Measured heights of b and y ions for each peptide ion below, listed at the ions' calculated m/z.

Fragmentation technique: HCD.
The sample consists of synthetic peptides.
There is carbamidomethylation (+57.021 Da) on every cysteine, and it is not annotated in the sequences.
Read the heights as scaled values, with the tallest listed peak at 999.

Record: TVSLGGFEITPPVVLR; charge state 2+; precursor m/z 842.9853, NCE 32
BEGIN PEAKS
• 175.119 — 302 = y1,
• 201.123 — 674 = b2,
• 288.155 — 370 = b3,
• 288.203 — 198 = y2,
• 680.445 — 999 = y6,
• 781.493 — 938 = y7,
• 894.577 — 622 = y8,
• 1023.620 — 636 = y9,
• 1170.688 — 269 = y10,
• 1227.710 — 489 = y11,
• 1284.731 — 563 = y12,
• 1484.847 — 224 = y14
END PEAKS

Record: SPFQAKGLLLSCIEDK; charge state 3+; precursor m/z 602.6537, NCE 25
BEGIN PEAKS
• 147.113 — 30 = y1,
• 185.092 — 162 = b2,
• 262.140 — 106 = y2,
• 332.160 — 82 = b3,
• 332.652 — 24 = y5^2,
• 376.168 — 116 = y6^2,
• 391.182 — 32 = y3,
• 415.232 — 92 = b8^2,
• 432.710 — 188 = y7^2,
• 460.219 — 103 = b4,
• 471.774 — 280 = b9^2,
• 489.252 — 79 = y8^2,
• 504.266 — 89 = y4,
• 528.316 — 196 = b10^2,
• 531.256 — 92 = b5,
• 571.832 — 32 = b11^2,
• 574.305 — 140 = y10^2,
• 638.352 — 71 = y11^2,
• 659.351 — 25 = b6,
• 664.297 — 223 = y5,
• 673.871 — 143 = y12^2,
• 716.373 — 32 = b7,
• 737.900 — 178 = y13^2,
• 751.329 — 999 = y6,
• 772.911 — 68 = b14^2,
• 811.435 — 704 = y14^2,
• 829.457 — 292 = b8,
• 830.424 — 102 = b15^2,
• 859.961 — 28 = y15^2,
• 864.413 — 588 = y7,
• 942.541 — 308 = b9,
• 977.497 — 125 = y8,
• 1055.625 — 63 = b10
END PEAKS

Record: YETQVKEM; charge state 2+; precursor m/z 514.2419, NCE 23
BEGIN PEAKS
• 150.058 — 132 = y1,
• 279.101 — 66 = y2,
• 293.113 — 685 = b2,
• 368.189 — 85 = y6^2,
• 394.161 — 83 = b3,
• 407.196 — 200 = y3,
• 439.716 — 93 = b7^2,
• 506.264 — 230 = y4,
• 522.219 — 51 = b4,
• 621.288 — 110 = b5,
• 634.323 — 132 = y5,
• 735.371 — 999 = y6,
• 749.383 — 32 = b6,
• 864.413 — 147 = y7,
• 878.425 — 168 = b7
END PEAKS

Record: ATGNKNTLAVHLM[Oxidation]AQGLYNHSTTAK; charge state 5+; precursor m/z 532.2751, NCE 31
BEGIN PEAKS
• 147.113 — 863 = y1,
• 173.092 — 734 = b2,
• 218.150 — 190 = y2,
• 322.672 — 219 = y6^2,
• 344.175 — 135 = b7^2,
• 379.693 — 201 = y7^2,
• 461.225 — 486 = y8^2,
• 507.277 — 619 = y5,
• 517.767 — 176 = y9^2,
• 541.947 — 124 = b16^3,
• 546.278 — 325 = y10^2,
• 563.279 — 655 = y15^3,
• 586.294 — 219 = b6,
• 596.302 — 270 = y16^3,
• 619.981 — 999 = y17^3,
• 644.336 — 513 = y6,
• 645.826 — 443 = y12^2,
• 657.675 — 324 = y18^3,
• 684.359 — 400 = b13^2,
• 687.342 — 728 = b7,
• 691.358 — 267 = y19^3,
• 717.697 — 115 = b20^3,
• 719.343 — 391 = y13^2,
• 729.372 — 418 = y20^3,
• 758.379 — 589 = y7,
• 775.885 — 340 = y14^2,
• 800.426 — 132 = b8,
• 844.415 — 238 = y15^2,
• 921.442 — 489 = y8,
• 929.467 — 180 = y17^2,
• 1091.548 — 172 = y10
END PEAKS

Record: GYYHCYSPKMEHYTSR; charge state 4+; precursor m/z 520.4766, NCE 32
BEGIN PEAKS
• 175.119 — 303 = y1,
• 221.092 — 152 = b2,
• 262.151 — 119 = y2,
• 263.635 — 59 = y4^2,
• 332.164 — 135 = y5^2,
• 363.199 — 670 = y3,
• 383.522 — 103 = y9^3,
• 462.206 — 189 = y7^2,
• 518.548 — 137 = b12^3,
• 526.253 — 860 = y8^2,
• 526.262 — 860 = y4,
• 565.917 — 999 = y13^3,
• 574.779 — 540 = y9^2,
• 618.296 — 183 = y10^2,
• 620.271 — 603 = y14^3,
• 663.321 — 264 = y5,
• 699.827 — 124 = y11^2,
• 777.319 — 164 = b12^2,
• 779.842 — 494 = y12^2,
• 792.363 — 159 = y6,
• 923.404 — 153 = y7
END PEAKS

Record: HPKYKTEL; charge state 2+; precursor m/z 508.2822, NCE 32
BEGIN PEAKS
• 235.119 — 596 = b2,
• 327.690 — 171 = b5^2,
• 439.753 — 467 = y7^2,
• 442.735 — 668 = b7^2,
• 490.287 — 208 = y4,
• 653.350 — 286 = y5,
• 781.445 — 416 = y6,
• 878.498 — 999 = y7
END PEAKS

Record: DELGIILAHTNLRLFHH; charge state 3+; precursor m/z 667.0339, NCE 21
BEGIN PEAKS
• 156.077 — 359 = y1,
• 245.077 — 437 = b2,
• 358.161 — 178 = b3,
• 415.182 — 265 = b4,
• 528.266 — 201 = b5,
• 587.815 — 158 = y9^2,
• 623.334 — 254 = y10^2,
• 641.350 — 142 = b6,
• 679.876 — 515 = y11^2,
• 736.418 — 999 = y12^2,
• 754.435 — 95 = b7,
• 792.960 — 187 = y13^2,
• 821.470 — 852 = y14^2,
• 822.473 — 187 = y6,
• 878.012 — 322 = y15^2,
• 922.513 — 372 = b16^2
END PEAKS

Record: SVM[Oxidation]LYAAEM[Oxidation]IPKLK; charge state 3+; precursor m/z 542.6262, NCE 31
BEGIN PEAKS
• 147.113 — 302 = y1,
• 187.108 — 545 = b2,
• 260.197 — 185 = y2,
• 334.143 — 347 = b3,
• 373.236 — 28 = y6^2,
• 388.292 — 52 = y3,
• 437.757 — 19 = y7^2,
• 447.227 — 79 = b4,
• 473.276 — 171 = y8^2,
• 485.345 — 999 = y4,
• 508.794 — 322 = y9^2,
• 590.326 — 485 = y10^2,
• 598.429 — 193 = y5,
• 610.291 — 29 = b5,
• 646.868 — 282 = y11^2,
• 720.385 — 493 = y12^2,
• 745.464 — 181 = y6,
• 874.507 — 233 = y7,
• 945.544 — 370 = y8,
• 1016.581 — 467 = y9,
• 1179.644 — 221 = y10
END PEAKS